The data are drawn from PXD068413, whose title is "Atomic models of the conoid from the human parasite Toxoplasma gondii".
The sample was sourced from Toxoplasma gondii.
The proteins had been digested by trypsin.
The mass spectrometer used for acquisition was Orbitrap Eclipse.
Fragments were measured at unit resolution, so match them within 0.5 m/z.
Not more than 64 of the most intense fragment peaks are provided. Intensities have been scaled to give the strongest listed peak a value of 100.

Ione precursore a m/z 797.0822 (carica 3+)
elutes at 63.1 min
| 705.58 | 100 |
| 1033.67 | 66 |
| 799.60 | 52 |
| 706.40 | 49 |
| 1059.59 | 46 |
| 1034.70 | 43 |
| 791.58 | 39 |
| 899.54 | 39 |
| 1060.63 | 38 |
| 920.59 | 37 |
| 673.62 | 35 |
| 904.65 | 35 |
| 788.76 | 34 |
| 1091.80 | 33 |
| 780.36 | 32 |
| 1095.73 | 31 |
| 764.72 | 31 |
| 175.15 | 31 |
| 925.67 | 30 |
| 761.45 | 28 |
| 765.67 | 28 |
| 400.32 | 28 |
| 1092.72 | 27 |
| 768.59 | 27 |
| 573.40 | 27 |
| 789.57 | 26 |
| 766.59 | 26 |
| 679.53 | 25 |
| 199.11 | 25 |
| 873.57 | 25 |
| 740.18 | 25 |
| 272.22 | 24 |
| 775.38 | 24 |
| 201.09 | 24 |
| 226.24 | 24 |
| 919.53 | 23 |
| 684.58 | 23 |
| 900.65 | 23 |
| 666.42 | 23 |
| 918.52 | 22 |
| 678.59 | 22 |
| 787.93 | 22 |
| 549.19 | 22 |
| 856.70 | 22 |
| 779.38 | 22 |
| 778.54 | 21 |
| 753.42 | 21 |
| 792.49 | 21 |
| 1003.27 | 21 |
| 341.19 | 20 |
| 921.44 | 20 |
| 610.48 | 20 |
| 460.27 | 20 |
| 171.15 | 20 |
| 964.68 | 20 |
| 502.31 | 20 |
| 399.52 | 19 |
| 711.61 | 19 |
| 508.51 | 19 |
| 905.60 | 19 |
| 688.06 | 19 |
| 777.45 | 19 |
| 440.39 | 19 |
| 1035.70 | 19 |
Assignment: IPPQGQLGLEPTVC(cam)TPQAAGQAR - 0.90
Calculated mass: 2388.2220 Da
Mass error: +1.2 ppm
Share of listed intensity explained: 21%
Bond coverage: 7 of 22
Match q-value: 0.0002
Annotated peaks: 1033.67 [b10], 1059.59 [y10], 1034.70 [b10 isotope], 899.54 [y9], 1060.63 [y10 isotope], 904.65 [b9], 175.15 [y1], 573.40 [y6], 900.65 [y9 isotope], 502.31 [y5], 905.60 [b9 isotope]